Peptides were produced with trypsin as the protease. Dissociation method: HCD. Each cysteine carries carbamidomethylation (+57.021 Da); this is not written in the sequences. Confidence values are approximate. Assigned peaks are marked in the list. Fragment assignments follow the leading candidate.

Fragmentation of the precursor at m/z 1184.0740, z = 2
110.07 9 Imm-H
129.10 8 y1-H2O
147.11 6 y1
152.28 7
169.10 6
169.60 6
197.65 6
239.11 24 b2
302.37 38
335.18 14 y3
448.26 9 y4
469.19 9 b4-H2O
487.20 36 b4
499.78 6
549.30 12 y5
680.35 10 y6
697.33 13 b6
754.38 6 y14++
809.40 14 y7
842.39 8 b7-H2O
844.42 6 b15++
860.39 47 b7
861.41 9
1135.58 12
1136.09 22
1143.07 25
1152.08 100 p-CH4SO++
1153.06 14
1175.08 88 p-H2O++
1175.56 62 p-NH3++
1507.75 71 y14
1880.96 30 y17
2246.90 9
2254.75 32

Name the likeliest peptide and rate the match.
HTM[+15.9949]TPIYPSSNTLVEMTLGMK (confidence 99%)

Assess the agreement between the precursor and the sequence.
Theoretical m/z = 1184.0733, thus error = +0.6 ppm.